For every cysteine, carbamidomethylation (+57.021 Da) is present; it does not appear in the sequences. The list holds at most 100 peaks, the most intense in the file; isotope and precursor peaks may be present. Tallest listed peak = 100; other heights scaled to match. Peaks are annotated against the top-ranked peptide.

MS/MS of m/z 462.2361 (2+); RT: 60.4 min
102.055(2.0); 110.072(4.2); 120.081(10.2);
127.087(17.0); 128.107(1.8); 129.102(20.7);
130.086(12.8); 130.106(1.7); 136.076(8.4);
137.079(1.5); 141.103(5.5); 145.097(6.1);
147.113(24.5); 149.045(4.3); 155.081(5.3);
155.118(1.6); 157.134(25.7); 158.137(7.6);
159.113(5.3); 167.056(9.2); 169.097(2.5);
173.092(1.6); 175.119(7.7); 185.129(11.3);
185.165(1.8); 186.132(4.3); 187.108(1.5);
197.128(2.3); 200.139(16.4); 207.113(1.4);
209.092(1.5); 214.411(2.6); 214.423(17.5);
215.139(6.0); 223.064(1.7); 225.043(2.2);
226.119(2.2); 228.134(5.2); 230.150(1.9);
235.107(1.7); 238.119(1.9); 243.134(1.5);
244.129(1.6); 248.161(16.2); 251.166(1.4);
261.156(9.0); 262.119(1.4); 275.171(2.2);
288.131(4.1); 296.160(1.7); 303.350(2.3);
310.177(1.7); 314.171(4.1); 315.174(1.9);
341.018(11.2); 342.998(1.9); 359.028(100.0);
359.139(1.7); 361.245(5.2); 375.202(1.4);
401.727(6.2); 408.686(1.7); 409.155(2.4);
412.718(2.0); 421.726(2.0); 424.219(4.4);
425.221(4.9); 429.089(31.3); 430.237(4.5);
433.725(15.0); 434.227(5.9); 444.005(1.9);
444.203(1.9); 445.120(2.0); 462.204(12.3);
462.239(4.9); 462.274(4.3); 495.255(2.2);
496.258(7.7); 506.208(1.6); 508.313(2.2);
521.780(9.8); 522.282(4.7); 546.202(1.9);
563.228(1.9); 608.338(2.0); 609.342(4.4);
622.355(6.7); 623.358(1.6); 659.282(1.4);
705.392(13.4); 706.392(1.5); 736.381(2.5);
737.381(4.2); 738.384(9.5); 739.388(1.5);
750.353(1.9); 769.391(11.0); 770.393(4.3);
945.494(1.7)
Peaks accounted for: [(147.113, "y1+"), (248.161, "y2+"), (361.245, "y3+"), (508.313, "y4+"), (622.355, "y5+"), (769.391, "y6+"), (433.725, "y7++"), (155.081, "b2+"), (563.228, "b5+"), (129.102, "y1-H2O+"), (130.086, "y1-NH3+"), (230.150, "y2-H2O+"), (705.392, "y6-CH4SO+"), (401.727, "y7-CH4SO++"), (238.119, "b3-CH4SO+"), (546.202, "b5-NH3+"), (659.282, "b6-NH3+"), (127.087, "a2+"), (430.237, "prec-CH4SO++"), (462.239, "prec++"), (359.139, "int(PM(ox)N)"), (375.202, "int(NFL)"), (409.155, "int(M(ox)NF)"), (506.208, "int(PM(ox)NF)"), (120.081, "F immonium"), (130.106, "y1-H2O+ 13C"), (434.227, "y7++ 13C"), (623.358, "y5+ 13C"), (706.392, "y6-CH4SO+ 13C"), (770.393, "y6+ 13C")]
Best match: GPM(ox)NFLTK
Reliability: 99%
Mods: oxidation on M3 | Share of listed intensity explained: 32% | Bonds covered: 7 of 7 | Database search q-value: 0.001 | Precursor neutral mass: 922.458 Da

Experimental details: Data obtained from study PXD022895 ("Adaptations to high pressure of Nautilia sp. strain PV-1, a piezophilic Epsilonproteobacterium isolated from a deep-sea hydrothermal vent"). Origin (species): Nautilia sp. PV-1. Sample details: strain: PV-1; material: cells; genome: NZ_CP026530. Digestion was done with trypsin. The instrument used was Q Exactive HF.